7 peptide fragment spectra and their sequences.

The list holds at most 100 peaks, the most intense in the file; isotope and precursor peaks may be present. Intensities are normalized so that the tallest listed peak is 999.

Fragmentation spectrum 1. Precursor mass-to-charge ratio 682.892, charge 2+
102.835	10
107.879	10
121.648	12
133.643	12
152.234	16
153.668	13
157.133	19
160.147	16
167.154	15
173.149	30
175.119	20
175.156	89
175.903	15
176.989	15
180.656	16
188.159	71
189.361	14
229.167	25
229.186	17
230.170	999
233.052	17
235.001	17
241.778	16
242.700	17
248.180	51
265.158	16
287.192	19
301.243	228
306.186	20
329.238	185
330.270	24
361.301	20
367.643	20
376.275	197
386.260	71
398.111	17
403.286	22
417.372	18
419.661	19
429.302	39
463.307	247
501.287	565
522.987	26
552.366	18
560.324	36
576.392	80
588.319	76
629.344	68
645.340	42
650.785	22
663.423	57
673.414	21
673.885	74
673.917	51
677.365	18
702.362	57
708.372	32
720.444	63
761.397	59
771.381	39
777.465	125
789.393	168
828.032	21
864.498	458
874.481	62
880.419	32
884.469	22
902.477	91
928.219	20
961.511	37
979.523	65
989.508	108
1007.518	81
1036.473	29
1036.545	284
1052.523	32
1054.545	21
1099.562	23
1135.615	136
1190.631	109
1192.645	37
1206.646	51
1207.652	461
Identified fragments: 376.28 is y1+ +K[TMT6plex], 463.31 is y2+ +S, 576.39 is y3+ +I, 663.42 is y4+ +S, 720.44 is y5+ +G, 777.47 is y6+ +G, 864.50 is y7+ +S, 979.52 is y8+ +D, 1036.55 is y9+ +G, 329.24 is b1+ +[TMT6plex]-V, 386.26 is b2+ +G, 501.29 is b3+ +D, 588.32 is b4+ +S, 645.34 is b5+ +G, 702.36 is b6+ +G, 789.39 is b7+ +S, 902.48 is b8+ +I, 989.51 is b9+ +S, 961.51 is y8-H2O+, 771.38 is b7-H2O+, 884.47 is b8-H2O+, 301.24 is a1+, 560.32 is a4+, 761.40 is a7+, 874.48 is a8+, 673.89 is p-H2O++, 230.17 is cleaved tag
Shortlist:
* [TMT6plex]-VGDSGGSISK[TMT6plex] [0.99]
Molecular formula: C52[13C]8H103N13[15N]2O20
Species: Mus musculus
Order taken from the database: none

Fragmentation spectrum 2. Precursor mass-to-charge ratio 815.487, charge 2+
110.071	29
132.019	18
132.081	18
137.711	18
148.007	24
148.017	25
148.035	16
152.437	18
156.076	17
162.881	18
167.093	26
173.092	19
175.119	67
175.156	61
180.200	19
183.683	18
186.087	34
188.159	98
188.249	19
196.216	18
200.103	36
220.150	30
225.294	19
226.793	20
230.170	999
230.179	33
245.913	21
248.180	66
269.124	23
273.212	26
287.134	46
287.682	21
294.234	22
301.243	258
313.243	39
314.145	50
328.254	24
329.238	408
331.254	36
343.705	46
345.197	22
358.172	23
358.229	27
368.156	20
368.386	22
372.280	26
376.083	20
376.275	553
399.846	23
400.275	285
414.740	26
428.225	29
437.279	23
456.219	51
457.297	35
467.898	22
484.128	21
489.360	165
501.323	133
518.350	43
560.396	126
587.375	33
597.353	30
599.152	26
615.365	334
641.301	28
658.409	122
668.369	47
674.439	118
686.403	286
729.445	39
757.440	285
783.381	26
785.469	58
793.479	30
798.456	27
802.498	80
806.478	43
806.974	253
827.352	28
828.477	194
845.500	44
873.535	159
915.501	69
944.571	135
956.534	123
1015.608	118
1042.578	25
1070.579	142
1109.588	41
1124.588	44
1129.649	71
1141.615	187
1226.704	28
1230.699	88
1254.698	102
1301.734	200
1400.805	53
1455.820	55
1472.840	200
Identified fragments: 376.28 is y1+ +K[TMT6plex], 489.36 is y2+ +I, 560.40 is y3+ +A, 674.44 is y4+ +N, 802.50 is y5+ +Q, 873.54 is y6+ +A, 944.57 is y7+ +A, 1015.61 is y8+ +A, 1129.65 is y9+ +N, 1230.70 is y10+ +T, 1301.73 is y11+ +A, 329.24 is b1+ +[TMT6plex]-V, 400.28 is b2+ +A, 501.32 is b3+ +T, 615.37 is b4+ +N, 686.40 is b5+ +A, 757.44 is b6+ +A, 828.48 is b7+ +A, 956.53 is b8+ +Q, 1070.58 is b9+ +N, 1141.62 is b10+ +A, 1254.70 is b11+ +I, 785.47 is y5-NH3+, 597.35 is b4-H2O+, 1124.59 is b10-NH3+, 301.24 is a1+, 372.28 is a2+, 587.38 is a4+, 658.41 is a5+, 729.45 is a6+, 1042.58 is a9+, 1226.70 is a11+, 806.48 is p-H2O++, 806.97 is p-NH3++, 173.09 is int AT, 186.09 is int NA, 200.10 is int AQ, 269.12 is int ATN-H2O, 287.13 is int ATN, 314.15 is int AQN, 358.17 is int ATNA, 230.17 is cleaved tag
Shortlist:
* [TMT6plex]-VATNAAAQNAIK[TMT6plex] [0.99]
Molecular formula: C65[13C]8H126N18[15N]2O21
Species: Mus musculus
Order taken from the database: none

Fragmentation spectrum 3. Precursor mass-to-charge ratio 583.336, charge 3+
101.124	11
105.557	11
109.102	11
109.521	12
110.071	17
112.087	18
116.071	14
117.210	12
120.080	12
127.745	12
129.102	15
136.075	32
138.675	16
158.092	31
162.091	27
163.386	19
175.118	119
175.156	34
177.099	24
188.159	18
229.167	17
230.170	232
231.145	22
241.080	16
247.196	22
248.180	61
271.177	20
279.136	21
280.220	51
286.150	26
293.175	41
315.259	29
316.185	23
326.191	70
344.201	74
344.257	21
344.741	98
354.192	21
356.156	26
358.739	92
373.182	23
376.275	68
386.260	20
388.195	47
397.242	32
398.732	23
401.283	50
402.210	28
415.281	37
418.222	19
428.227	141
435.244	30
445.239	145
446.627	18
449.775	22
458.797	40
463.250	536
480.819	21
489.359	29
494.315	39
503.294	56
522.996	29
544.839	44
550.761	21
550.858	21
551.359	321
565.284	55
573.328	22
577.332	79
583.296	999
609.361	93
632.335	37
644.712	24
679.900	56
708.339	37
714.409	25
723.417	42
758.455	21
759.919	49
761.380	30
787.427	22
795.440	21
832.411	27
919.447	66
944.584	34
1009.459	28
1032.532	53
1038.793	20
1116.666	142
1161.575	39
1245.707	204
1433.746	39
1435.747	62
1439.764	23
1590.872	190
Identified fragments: 175.12 is y1+ +R, 503.29 is y4+ +LSQ, 632.34 is y5+ +E, 761.38 is y6+ +E, 832.41 is y7+ +A, 919.45 is y8+ +S, 1032.53 is y9+ +L, 1161.58 is y10+ +E, 358.74 is b2++ +[TMT6plex]-K[TMT6plex]E, 415.28 is b3++ +L, 458.80 is b4++ +S, 494.32 is b5++ +A, 1116.67 is b6+ +E, 1245.71 is b7+ +E, 679.90 is b8++ +L, 723.42 is b9++ +S, 158.09 is y1-NH3+, 286.15 is y2-NH3+, 373.18 is y3-NH3+, 714.41 is b9-H2O++, 577.33 is p-H2O+++, 112.09 is imm. R-NH3, 230.17 is cleaved tag
Shortlist:
* [TMT6plex]-K[TMT6plex]ELSAEELSQR [0.99]
Molecular formula: C69[13C]8H132N18[15N]2O25
Species: Mus musculus
Order taken from the database: none

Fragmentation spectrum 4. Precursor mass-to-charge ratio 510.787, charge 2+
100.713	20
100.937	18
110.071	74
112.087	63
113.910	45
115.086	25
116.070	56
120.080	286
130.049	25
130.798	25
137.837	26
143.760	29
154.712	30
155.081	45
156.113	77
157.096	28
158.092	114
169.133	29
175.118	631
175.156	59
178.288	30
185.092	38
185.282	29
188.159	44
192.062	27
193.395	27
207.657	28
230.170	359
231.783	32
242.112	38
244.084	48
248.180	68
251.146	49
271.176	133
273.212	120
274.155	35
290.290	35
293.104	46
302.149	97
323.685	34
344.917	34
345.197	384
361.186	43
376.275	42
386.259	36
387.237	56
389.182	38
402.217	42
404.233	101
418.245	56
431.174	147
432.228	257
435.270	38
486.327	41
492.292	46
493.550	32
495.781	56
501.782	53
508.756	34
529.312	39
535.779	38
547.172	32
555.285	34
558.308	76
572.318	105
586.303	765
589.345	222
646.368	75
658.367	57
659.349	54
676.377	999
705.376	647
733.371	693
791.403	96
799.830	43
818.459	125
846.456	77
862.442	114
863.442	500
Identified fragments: 175.12 is y1+ +R, 435.27 is y3+ +FL, 492.29 is y4+ +G, 589.35 is y5+ +P, 676.38 is y6+ +S, 345.20 is b1+ +[TMT6plex]-D, 432.23 is b2+ +S, 586.30 is b4+ +PG, 733.37 is b5+ +F, 846.46 is b6+ +L, 158.09 is y1-NH3+, 271.18 is y2-NH3+, 418.25 is y3-NH3+, 572.32 is y5-NH3+, 658.37 is y6-H2O+, 659.35 is y6-NH3+, 404.23 is a2+, 558.31 is a4+, 705.38 is a5+, 818.46 is a6+, 501.78 is p-H2O++, 155.08 is int PG, 157.10 is int SP-CO, 185.09 is int SP, 242.11 is int SPG, 302.15 is int PGF, 389.18 is int SPGF, 112.09 is imm. R-NH3, 120.08 is imm. F, 230.17 is cleaved tag
Shortlist:
* [TMT6plex]-DSPGFLR [0.99]
Molecular formula: C43[13C]4H74N11[15N]O13
Species: Mus musculus
Order taken from the database: none

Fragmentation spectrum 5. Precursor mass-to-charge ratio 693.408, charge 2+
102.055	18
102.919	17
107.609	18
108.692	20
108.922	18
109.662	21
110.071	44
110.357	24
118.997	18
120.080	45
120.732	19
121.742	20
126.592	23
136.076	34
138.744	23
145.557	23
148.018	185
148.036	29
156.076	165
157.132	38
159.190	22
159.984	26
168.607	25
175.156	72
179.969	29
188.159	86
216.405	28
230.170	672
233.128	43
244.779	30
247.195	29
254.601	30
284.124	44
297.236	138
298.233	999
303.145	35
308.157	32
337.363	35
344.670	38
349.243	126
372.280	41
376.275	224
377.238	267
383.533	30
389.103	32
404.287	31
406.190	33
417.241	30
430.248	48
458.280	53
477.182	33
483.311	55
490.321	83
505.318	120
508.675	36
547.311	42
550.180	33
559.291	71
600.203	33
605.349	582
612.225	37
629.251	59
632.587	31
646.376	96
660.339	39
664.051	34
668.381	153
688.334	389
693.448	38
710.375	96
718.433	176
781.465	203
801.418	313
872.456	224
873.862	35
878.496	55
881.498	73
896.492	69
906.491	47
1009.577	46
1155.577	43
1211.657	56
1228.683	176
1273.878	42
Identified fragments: 376.28 is y1+ +K[TMT6plex], 505.32 is y2+ +E, 668.38 is y3+ +Y, 781.47 is y4+ +I, 896.49 is y5+ +D, 1009.58 is y6+ +I, 377.24 is b1+ +[TMT6plex]-F, 490.32 is b2+ +I, 605.35 is b3+ +D, 718.43 is b4+ +I, 881.50 is b5+ +Y, 349.24 is a1+, 102.06 is imm. E, 120.08 is imm. F, 136.08 is imm. Y, 230.17 is cleaved tag
Shortlist:
* [TMT6plex]-FIDIYEK[TMT6plex] [0.99]
Molecular formula: C61[13C]8H106N10[15N]2O17
Species: Mus musculus
Order taken from the database: none

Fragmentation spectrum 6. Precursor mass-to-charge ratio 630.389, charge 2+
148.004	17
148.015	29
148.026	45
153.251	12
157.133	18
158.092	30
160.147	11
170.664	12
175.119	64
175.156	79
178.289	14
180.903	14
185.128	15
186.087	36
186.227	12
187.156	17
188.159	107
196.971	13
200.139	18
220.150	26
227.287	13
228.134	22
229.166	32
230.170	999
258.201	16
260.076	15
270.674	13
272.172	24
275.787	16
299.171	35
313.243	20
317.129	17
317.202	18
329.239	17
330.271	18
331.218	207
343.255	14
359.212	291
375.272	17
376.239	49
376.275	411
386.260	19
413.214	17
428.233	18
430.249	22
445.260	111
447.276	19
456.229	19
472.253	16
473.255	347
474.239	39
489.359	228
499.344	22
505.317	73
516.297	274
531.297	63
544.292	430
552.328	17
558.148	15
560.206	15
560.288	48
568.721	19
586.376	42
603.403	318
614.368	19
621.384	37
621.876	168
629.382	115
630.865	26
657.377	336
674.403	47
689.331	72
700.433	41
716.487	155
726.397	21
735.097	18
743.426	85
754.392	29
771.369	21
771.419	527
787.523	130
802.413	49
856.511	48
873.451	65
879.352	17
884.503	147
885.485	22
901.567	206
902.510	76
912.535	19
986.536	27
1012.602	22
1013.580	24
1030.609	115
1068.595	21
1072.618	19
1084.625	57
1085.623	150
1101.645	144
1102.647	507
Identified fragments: 376.28 is y1+ +K[TMT6plex], 489.36 is y2+ +L, 603.40 is y3+ +N, 716.49 is y4+ +L, 787.52 is y5+ +A, 901.57 is y6+ +N, 359.21 is b1+ +[TMT6plex]-E, 473.26 is b2+ +N, 544.29 is b3+ +A, 657.38 is b4+ +L, 771.42 is b5+ +N, 884.50 is b6+ +L, 586.38 is y3-NH3+, 456.23 is b2-NH3+, 754.39 is b5-NH3+, 331.22 is a1+, 445.26 is a2+, 516.30 is a3+, 629.38 is a4+, 743.43 is a5+, 856.51 is a6+, 621.38 is p-H2O++, 621.88 is p-NH3++, 157.13 is int AL-CO, 158.09 is int NA-CO, 185.13 is int AL, 186.09 is int NA, 200.14 is int LN-CO, 228.13 is int LN, 299.17 is int NAL, 413.21 is int NALN, 230.17 is cleaved tag
Shortlist:
* [TMT6plex]-ENALNLK[TMT6plex] [0.99]
Molecular formula: C50[13C]8H100N12[15N]2O16
Species: Mus musculus
Order taken from the database: none

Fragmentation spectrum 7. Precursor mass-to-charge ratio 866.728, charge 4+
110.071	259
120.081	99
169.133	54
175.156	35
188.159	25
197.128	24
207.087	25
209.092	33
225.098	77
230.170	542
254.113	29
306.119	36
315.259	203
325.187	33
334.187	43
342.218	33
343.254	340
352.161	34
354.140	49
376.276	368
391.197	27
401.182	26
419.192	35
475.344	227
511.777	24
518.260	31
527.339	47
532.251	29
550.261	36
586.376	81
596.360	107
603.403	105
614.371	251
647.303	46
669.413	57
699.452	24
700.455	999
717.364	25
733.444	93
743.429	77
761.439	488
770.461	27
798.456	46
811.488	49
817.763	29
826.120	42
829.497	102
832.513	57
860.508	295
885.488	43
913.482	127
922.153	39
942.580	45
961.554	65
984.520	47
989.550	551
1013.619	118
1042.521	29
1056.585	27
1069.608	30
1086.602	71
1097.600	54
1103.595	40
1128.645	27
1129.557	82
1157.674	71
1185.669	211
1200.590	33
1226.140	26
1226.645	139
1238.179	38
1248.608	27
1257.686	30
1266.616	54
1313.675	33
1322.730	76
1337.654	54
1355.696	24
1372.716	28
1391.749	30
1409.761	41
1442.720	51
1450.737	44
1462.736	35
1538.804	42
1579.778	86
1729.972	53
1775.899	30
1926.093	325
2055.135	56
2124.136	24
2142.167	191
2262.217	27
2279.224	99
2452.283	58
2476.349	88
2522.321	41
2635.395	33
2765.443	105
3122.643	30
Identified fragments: 376.28 is y1+ +K[TMT6plex], 475.34 is y2+ +V, 603.40 is y3+ +Q, 700.46 is y4+ +P, 829.50 is y5+ +E, 942.58 is y6+ +L, 1013.62 is y7+ +A, 1128.65 is y8+ +D, 1257.69 is y9+ +E, 1372.72 is y10+ +D, 1729.97 is y11+ +K[TMT6plex], 1926.09 is y13+ +PV, 2055.14 is y14+ +E, 2142.17 is y15+ +S, 2279.22 is y16+ +H, 1238.18 is y18++ +PV, 343.25 is b1+ +[TMT6plex]-L, 527.34 is b3+ +PS, 614.37 is b4+ +S, 761.44 is b5+ +F, 860.51 is b6+ +V, 989.55 is b7+ +E, 1086.60 is b8+ +P, 1185.67 is b9+ +V, 1322.73 is b10+ +H, 1409.76 is b11+ +S, 1538.80 is b12+ +E, 1226.14 is b18++, 817.76 is b18+++, 2522.32 is b19+ +A, 2635.40 is b20+ +L, 922.15 is b21+++ +E, 586.38 is y3-NH3+, 342.22 is y4-NH3++, 811.49 is y5-H2O+, 1355.70 is y10-NH3+, 2262.22 is y16-NH3+, 596.36 is b4-H2O+, 743.43 is b5-H2O+, 1391.75 is b11-H2O+, 315.26 is a1+, 733.44 is a5+, 832.51 is a6+, 961.55 is a7+, 1157.67 is a9+, 169.13 is int PV-CO, 197.13 is int PV, 207.09 is int HS-H2O, 225.10 is int HS, 325.19 is int PQV, 334.19 is int PVH, 354.14 is int HSE, 419.19 is int PSSF, 518.26 is int PSSFV, 550.26 is int PVHSE, 647.30 is int PSSFVE, 669.41 is int PVK[TMT6plex]D, 717.36 is int K[TMT6plex]DED, 798.46 is int PVK[TMT6plex]DE, 913.48 is int PVK[TMT6plex]DED, 110.07 is imm. H, 120.08 is imm. F, 230.17 is cleaved tag
Shortlist:
* [TMT6plex]-LPSSFVEPVHSEPVK[TMT6plex]DEDALEPQVK[TMT6plex] [0.99]
Molecular formula: C148[13C]12H254N33[15N]3O48
Species: Mus musculus
Order taken from the database: P2-S3, P13-V14

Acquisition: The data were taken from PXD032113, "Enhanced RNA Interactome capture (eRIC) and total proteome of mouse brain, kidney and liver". Taxonomy: Mus musculus. Protein digestion was performed with trypsin. The peptides were measured on Orbitrap Fusion Lumos.